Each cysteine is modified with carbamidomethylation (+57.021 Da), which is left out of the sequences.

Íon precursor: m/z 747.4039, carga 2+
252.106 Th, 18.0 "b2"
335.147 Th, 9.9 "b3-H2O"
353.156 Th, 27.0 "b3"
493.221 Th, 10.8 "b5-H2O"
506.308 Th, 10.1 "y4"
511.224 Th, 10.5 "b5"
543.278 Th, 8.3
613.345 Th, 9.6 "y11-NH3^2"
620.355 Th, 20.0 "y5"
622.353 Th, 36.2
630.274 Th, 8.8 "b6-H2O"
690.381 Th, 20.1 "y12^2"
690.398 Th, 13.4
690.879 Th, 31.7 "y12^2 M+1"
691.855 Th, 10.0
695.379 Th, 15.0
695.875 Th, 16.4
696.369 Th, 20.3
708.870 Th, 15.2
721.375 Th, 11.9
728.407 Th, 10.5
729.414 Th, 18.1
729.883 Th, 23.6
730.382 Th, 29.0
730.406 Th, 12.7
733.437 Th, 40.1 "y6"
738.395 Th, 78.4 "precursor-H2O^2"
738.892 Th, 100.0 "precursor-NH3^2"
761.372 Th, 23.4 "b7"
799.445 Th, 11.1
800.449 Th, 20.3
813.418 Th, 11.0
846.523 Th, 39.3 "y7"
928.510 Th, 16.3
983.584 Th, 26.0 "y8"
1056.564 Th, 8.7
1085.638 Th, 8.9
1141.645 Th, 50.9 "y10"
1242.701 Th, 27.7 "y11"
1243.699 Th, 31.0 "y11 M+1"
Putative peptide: NHTGTHILNFALR, probability 99%
Formula: C66H104N22O18
Monoisotopic mass: 1492.7899 Da
Matched intensity: 65%
Bond coverage: 8 of 12
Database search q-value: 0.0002
Measured neutral mass: 1492.793 Da

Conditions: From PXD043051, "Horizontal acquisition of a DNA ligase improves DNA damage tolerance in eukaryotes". The sample analysed here came from Adineta vaga. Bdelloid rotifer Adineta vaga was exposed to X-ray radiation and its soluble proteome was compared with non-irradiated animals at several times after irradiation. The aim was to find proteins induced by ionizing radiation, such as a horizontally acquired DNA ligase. Conditions of this sample: material: whole animal soluble protein extract. The digesting enzyme was trypsin. Analysis was carried out on timsTOF Pro.